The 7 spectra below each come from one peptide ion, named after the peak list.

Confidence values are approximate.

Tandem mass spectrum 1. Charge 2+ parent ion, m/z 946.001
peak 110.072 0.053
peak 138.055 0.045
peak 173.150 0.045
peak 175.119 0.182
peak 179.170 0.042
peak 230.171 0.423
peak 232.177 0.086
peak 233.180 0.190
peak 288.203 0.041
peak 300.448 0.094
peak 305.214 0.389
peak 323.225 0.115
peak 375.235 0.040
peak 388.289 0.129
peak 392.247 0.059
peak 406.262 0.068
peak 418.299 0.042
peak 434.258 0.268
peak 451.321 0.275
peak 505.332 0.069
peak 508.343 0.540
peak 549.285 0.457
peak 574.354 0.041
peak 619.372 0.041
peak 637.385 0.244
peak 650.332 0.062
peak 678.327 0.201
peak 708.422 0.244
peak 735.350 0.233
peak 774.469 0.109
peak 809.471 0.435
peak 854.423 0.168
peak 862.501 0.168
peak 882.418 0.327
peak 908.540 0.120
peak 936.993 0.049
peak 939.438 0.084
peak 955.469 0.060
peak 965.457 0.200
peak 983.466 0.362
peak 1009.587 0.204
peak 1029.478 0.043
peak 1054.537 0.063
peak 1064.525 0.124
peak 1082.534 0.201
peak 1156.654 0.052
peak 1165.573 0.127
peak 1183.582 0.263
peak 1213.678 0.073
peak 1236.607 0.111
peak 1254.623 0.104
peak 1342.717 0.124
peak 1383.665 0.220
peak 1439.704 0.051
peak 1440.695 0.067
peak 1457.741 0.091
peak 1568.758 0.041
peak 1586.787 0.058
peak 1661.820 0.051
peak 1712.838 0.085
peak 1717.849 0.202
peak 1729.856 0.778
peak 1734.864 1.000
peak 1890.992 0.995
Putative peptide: (tmtpro)-EN(deam)EGFTVTAEGK(tmtpro)
Assignment confidence: 0.99
PTMs: a TMTpro tag on the N-terminus, deamidation on N2 and a TMTpro tag on K12
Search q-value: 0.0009
Protein match: Complement C3 (C3, P01024)
Residues: 1326-1337
Matched peaks: 1890.992 is prec | 508.343 is y2 | 549.285 is b2 | 809.471 is y5 | 305.214 is whole tag | 983.466 is b6 | 882.418 is b5 | 451.321 is y1 | 434.258 is b1 | 1183.582 is b8 | 708.422 is y4 | 637.385 is y3 | 735.350 is b4 | 1383.665 is b10 | 1009.587 is y7 | 1082.534 is b7 | 678.327 is b3 | 965.457 is b6-H2O | 854.423 is a5 | 1165.573 is b8-H2O | 1064.525 is b7-H2O | 1342.717 is y10 | 908.540 is y6 | 1236.607 is b9-H2O | 1254.623 is b9 | 1457.741 is y11 | 1213.678 is y9 | 406.262 is a1 | 1440.695 is b11 | 1054.537 is a7 | 650.332 is a3 | 955.469 is a6 | 1156.654 is y8 | 936.993 is prec-H2O^2+ | 619.372 is y3-H2O

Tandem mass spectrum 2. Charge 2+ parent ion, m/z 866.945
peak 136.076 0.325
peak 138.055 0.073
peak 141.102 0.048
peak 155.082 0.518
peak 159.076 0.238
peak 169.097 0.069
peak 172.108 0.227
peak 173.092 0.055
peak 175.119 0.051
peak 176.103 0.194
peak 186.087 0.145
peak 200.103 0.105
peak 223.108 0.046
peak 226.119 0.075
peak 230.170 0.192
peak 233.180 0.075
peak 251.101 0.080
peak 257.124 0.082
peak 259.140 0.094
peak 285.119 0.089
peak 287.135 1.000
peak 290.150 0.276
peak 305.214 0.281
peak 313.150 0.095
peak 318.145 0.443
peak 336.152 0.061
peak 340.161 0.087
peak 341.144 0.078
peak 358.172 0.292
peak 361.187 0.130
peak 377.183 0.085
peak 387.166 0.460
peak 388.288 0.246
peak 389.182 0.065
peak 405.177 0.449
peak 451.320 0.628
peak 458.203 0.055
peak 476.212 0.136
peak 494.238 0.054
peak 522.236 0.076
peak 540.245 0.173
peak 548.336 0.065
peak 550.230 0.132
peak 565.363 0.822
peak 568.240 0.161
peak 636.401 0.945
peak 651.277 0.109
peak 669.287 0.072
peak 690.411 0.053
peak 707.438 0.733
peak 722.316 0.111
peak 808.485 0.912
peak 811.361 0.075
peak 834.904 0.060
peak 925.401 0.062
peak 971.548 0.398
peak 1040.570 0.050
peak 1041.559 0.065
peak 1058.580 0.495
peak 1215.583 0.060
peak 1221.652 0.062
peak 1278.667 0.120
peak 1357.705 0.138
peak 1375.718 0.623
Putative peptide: TGQAPGYSYTAANK(tmtpro)
Assignment confidence: 0.99
PTMs: a TMTpro tag on K14
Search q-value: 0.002
Protein match: Cytochrome c (CYCS, P99999)
Residues: 41-54
Matched peaks: 287.135 is b3 | 636.401 is y3 | 808.485 is y5 | 565.363 is y2 | 707.438 is y4 | 451.320 is y1 | 1375.718 is y10 | 155.082 is int(PG) | 1058.580 is y7 | 405.177 is int(PGYS) | 318.145 is int(PGY) | 971.548 is y6 | 136.076 is imm Y | 358.172 is b4 | 305.214 is whole tag | 159.076 is b2 | 172.108 is int(QA-CO) | 568.240 is int(PGYSY) | 186.087 is int(GQ) | 1357.705 is y10-H2O | 1278.667 is y9 | 200.103 is int(QA) | 259.140 is a3 | 340.161 is b4-H2O | 257.124 is int(GQA) | 251.101 is int(YS) | 341.144 is b4-NH3 | 226.119 is int(APG) | 669.287 is int(PGYSYT) | 169.097 is int(AP) | 389.182 is int(APGY) | 548.336 is y2-NH3 | 1041.559 is y7-NH3 | 925.401 is b9 | 1221.652 is y8 | 173.092 is int(TA) | 494.238 is b6-H2O | 690.411 is y4-NH3 | 1040.570 is y7-H2O | 141.102 is int(AP-CO) | 223.108 is int(YS-CO)

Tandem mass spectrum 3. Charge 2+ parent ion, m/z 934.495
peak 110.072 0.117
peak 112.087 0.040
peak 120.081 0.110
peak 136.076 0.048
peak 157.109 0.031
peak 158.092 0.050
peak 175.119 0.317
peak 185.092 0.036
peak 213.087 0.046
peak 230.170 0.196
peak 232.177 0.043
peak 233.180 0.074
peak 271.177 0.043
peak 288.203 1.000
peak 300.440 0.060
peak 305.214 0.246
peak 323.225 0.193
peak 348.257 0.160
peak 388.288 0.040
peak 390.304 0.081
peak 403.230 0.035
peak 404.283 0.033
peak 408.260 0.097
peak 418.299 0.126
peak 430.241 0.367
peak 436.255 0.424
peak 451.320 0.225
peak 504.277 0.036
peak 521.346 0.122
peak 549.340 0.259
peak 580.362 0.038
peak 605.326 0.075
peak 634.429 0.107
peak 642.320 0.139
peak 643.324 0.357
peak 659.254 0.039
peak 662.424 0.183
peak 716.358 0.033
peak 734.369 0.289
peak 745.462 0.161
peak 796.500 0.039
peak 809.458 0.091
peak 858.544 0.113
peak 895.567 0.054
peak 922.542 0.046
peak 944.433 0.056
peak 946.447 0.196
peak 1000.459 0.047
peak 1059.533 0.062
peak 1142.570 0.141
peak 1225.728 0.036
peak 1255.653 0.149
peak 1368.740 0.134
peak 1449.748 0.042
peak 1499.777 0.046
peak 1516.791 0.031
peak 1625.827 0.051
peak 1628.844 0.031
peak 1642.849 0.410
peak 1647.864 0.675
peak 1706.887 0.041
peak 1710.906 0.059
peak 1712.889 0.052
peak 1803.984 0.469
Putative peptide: (tmtpro)-MIIM(ox)LPDETTDLR
Assignment confidence: 0.99
PTMs: a TMTpro tag on the N-terminus and oxidation on M4
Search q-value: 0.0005
Protein match: Serpin B6 (SERPINB6, P35237)
Residues: 230-242
Matched peaks: 288.203 is y2 | 436.255 is b1 | 175.119 is y1 | 734.369 is y6 | 549.340 is b2 | 305.214 is whole tag | 946.447 is y8 | 662.424 is b3 | 745.462 is b4-CH4SO | 1255.653 is y11-CH4SO | 1142.570 is y10-CH4SO | 1368.740 is y12-CH4SO | 521.346 is a2 | 858.544 is b5-CH4SO | 634.429 is a3 | 408.260 is a1 | 809.458 is b4 | 605.326 is y5 | 1059.533 is y9 | 158.092 is y1-NH3 | 922.542 is b5 | 271.177 is y2-NH3 | 112.087 is imm R-NH3 | 659.254 is int(PDETTD) | 504.277 is y4 | 403.230 is y3 | 716.358 is y6-H2O | 1516.791 is b11-CH4SO | 157.109 is y1-H2O

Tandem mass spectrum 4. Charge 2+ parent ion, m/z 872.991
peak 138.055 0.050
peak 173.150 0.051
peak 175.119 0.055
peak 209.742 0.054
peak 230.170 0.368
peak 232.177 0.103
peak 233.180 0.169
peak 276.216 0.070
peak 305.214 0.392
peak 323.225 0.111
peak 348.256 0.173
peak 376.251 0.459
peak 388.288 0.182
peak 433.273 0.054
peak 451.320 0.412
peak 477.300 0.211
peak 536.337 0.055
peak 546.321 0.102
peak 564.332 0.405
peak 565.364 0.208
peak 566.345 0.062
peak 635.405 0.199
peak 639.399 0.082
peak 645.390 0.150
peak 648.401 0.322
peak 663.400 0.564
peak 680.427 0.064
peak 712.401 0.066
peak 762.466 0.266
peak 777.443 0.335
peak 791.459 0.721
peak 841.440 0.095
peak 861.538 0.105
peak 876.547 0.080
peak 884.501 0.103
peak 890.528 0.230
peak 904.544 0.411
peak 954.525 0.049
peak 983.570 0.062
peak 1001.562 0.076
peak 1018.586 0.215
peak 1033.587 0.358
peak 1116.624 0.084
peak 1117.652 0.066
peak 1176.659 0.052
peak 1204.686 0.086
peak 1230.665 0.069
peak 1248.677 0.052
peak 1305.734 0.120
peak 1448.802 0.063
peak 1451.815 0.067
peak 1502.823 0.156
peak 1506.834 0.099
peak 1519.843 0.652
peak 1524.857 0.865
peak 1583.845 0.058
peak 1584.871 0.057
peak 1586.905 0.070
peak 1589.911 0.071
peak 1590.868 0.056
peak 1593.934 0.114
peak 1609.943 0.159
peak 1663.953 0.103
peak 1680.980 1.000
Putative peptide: (tmtpro)-ATSVQIEM(ox)NK(tmtpro)
Assignment confidence: 0.99
PTMs: a TMTpro tag on the N-terminus, oxidation on M8 and a TMTpro tag on K10
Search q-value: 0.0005
Matched peaks: 791.459 is b5 | 663.400 is b4 | 376.251 is b1 | 451.320 is y1 | 904.544 is b6 | 564.332 is b3 | 305.214 is whole tag | 1033.587 is b7 | 777.443 is y4-CH4SO | 648.401 is y3-CH4SO | 890.528 is y5-CH4SO | 1018.586 is y6-CH4SO | 477.300 is b2 | 565.364 is y2 | 635.405 is a4 | 348.256 is a1 | 645.390 is b4-H2O | 1305.734 is y9-CH4SO | 546.321 is b3-H2O | 841.440 is y4 | 1204.686 is y8-CH4SO | 1116.624 is b8-CH4SO | 876.547 is a6 | 1230.665 is b9-CH4SO | 712.401 is y3 | 1117.652 is y7-CH4SO | 536.337 is a3 | 954.525 is y5

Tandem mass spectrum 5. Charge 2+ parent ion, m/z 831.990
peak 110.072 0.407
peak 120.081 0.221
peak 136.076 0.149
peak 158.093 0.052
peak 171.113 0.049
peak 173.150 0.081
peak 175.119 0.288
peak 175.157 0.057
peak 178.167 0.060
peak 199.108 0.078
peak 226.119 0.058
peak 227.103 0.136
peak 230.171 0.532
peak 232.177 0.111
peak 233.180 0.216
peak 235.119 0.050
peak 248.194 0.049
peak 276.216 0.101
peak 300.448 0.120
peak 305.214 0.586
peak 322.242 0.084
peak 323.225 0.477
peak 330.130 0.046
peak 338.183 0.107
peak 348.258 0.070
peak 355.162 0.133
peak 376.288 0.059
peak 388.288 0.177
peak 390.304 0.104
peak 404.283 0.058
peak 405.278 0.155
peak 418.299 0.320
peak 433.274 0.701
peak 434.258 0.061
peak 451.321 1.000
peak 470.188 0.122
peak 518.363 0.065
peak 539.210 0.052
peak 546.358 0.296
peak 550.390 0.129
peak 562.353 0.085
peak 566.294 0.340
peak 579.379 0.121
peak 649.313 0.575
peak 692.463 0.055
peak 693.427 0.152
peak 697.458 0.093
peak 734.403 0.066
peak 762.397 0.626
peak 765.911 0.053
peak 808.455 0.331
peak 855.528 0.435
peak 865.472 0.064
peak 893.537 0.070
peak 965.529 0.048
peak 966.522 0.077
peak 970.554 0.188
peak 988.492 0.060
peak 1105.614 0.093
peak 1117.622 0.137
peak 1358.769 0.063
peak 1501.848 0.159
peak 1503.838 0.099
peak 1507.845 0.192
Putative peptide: (tmtpro)-QIFN(deam)GTFVK(tmtpro)
Assignment confidence: 0.99
PTMs: a TMTpro tag on the N-terminus, deamidation on N4 and a TMTpro tag on K9
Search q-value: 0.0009
Protein match: Large ribosomal subunit protein uL30 (RPL7, P18124)
Residues: 116-124
Matched peaks: 451.321 is y1 | 433.274 is b1 | 305.214 is whole tag | 855.528 is y5 | 808.455 is b4 | 546.358 is b2 | 120.081 is imm F | 970.554 is y6 | 405.278 is a1 | 693.427 is b3 | 1117.622 is y7 | 550.390 is y2 | 697.458 is y3 | 966.522 is b6 | 518.363 is a2 | 865.472 is b5

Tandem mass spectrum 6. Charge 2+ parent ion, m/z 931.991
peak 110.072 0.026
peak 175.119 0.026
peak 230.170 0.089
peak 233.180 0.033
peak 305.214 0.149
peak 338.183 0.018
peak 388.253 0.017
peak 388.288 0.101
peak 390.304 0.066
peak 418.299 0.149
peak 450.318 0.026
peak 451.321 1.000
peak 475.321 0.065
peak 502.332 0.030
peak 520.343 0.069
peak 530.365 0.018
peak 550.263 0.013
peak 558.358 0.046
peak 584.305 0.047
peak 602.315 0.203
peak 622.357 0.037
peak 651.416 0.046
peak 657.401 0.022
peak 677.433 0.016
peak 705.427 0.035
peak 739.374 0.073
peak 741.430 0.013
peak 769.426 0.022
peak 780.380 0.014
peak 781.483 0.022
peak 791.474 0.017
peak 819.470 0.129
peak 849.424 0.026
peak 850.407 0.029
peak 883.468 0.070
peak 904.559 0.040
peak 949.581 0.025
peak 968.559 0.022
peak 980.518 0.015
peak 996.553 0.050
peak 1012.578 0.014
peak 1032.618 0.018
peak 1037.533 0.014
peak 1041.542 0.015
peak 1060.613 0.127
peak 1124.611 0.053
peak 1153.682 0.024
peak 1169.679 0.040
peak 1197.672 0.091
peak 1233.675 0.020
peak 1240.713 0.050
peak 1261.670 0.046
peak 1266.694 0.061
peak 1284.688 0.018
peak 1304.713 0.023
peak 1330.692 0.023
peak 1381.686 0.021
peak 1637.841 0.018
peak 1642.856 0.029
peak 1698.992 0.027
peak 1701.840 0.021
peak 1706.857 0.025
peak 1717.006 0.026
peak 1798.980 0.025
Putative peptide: (tmtpro)-LGM(ox)FNIQHC(triox)K(tmtpro)
Assignment confidence: 0.90
PTMs: a TMTpro tag on the N-terminus, oxidation on M3, trioxidation on C9 and a TMTpro tag on K10
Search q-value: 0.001
Protein match: Alpha-1-antitrypsin (SERPINA1, P01009)
Residues: 248-257
Matched peaks: 451.321 is y1 | 602.315 is y2 | 305.214 is whole tag | 418.299 is b1 | 819.470 is b5-CH4SO | 1060.613 is b7-CH4SO | 1197.672 is b8-CH4SO | 739.374 is y3 | 883.468 is b5 | 390.304 is a1 | 475.321 is b2 | 1124.611 is b7 | 996.553 is b6 | 584.305 is y2-H2O | 558.358 is b3-CH4SO | 1261.670 is b8 | 622.357 is b3 | 705.427 is b4-CH4SO | 850.407 is y4-NH3 | 849.424 is y4-H2O | 110.072 is imm H | 968.559 is a6 | 769.426 is b4 | 1381.686 is y9-CH4SO | 1233.675 is a8 | 980.518 is y5 | 741.430 is a4

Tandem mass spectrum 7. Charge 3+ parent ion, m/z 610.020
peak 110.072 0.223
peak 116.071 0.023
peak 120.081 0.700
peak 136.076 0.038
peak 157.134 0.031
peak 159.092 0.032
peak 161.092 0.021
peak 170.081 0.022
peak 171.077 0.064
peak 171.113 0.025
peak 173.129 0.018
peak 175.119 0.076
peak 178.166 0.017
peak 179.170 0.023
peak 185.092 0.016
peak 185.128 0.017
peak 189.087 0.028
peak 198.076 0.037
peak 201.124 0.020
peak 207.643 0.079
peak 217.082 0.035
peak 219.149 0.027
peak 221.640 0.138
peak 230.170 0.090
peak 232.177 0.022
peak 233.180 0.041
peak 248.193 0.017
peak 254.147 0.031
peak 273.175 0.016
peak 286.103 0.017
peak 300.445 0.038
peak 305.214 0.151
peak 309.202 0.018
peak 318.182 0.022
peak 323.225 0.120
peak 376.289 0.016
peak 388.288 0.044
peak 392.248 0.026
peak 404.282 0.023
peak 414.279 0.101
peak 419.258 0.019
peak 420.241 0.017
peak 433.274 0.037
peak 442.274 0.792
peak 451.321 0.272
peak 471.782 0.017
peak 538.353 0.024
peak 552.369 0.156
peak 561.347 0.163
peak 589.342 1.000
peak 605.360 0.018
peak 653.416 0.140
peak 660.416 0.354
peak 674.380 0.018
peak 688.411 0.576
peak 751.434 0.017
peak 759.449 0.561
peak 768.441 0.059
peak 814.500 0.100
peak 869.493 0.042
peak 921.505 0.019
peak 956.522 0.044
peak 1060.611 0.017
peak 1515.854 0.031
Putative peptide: (tmtpro)-HFVALSTN(deam)TTK(tmtpro)
Assignment confidence: 0.99
PTMs: a TMTpro tag on the N-terminus, deamidation on N8 and a TMTpro tag on K11
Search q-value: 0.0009
Protein match: Glucose-6-phosphate isomerase (GPI, P06744)
Residues: 242-252
Matched peaks: 589.342 is b2 | 442.274 is b1 | 120.081 is imm F | 688.411 is b3 | 759.449 is b4 | 660.416 is a3 | 451.321 is y1 | 110.072 is imm H | 561.347 is a2 | 552.369 is y2 | 305.214 is whole tag | 653.416 is y3 | 221.640 is b1^2+ | 414.279 is a1 | 171.077 is int(ST-H2O) | 768.441 is y4 | 956.522 is y6 | 869.493 is y5 | 217.082 is int(TN(deam)) | 157.134 is int(AL-CO) | 189.087 is int(ST) | 171.113 is int(VA) | 318.182 is int(FVA) | 161.092 is int(ST-CO) | 201.124 is int(LS) | 173.129 is int(LS-CO) | 185.128 is int(AL) | 1060.611 is b7

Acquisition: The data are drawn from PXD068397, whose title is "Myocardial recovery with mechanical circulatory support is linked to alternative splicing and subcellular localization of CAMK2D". The sample originates from Homo sapiens. Proteins were subjected to digestion with trypsin. The instrument in this experiment was Q Exactive HF-X. Processing: isotope clusters collapsed and converted to charge 1; other peaks left as measured.